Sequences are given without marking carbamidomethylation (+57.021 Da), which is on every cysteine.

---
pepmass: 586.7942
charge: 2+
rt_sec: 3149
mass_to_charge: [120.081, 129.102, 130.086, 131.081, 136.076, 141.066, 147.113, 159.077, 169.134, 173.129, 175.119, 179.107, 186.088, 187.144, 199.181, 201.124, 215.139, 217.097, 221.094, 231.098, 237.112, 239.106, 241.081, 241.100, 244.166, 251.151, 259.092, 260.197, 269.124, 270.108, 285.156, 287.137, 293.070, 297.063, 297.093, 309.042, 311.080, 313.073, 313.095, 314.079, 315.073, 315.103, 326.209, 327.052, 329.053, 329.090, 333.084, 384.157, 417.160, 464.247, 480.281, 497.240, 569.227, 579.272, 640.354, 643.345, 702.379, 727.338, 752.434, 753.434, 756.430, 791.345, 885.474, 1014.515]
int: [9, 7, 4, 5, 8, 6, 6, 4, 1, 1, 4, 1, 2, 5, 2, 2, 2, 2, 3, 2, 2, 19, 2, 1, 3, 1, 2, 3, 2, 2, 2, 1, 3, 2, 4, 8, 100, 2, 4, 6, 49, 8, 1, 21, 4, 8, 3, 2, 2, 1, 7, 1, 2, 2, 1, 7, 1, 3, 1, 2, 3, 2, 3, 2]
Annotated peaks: Imm-Y (136.076), y(5)+ (643.345), y(1)-H2O+ (129.102), y(4)+ (480.281), y(1)+ (147.113), b(2)-H2O+ (141.066), a(2)+ (131.081), b(2)+ (159.077), y(1)-NH3+ (130.086), y(7)+ (885.474), y(6)+ (756.430), y(2)+ (260.197), y(8)+ (1014.515), b(3)-H2O+ (270.108), b(4)+ (417.160)
Rank 1: GTEELYGYLK (99%)
Chemical formula: C54H81N11O18; Calculated monoisotopic mass: 1171.5761 Da; Bonds covered: 7 of 9; Measured neutral mass: 1171.574 Da; Peptide ends: one end was not made by the enzyme; Order taken from the database: G1-T2, G7-Y8

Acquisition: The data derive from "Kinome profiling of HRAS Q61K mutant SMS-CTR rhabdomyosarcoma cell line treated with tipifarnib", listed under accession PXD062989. In terms of species, the sample is from Homo sapiens. Study of adaptive kinome responses to the farnesyltransferase inhibitor tipifarnib in an HRAS Q61K mutant fusion-negative rhabdomyosarcoma cell line. Cells were exposed to 100 nM tipifarnib for 24 or 48 hours, and active kinases were captured by multiplexed kinase inhibitor beads for LC-MS profiling. Sample conditions: strain: SMS-CTR; material: rhabdomyosarcoma cell line; genotype: HRAS Q61K mutant; extract: multiplexed kinase inhibitor bead enrichment. Enzyme used for proteolysis: trypsin. Note that the data were acquired on Q Exactive HF with HCD fragmentation.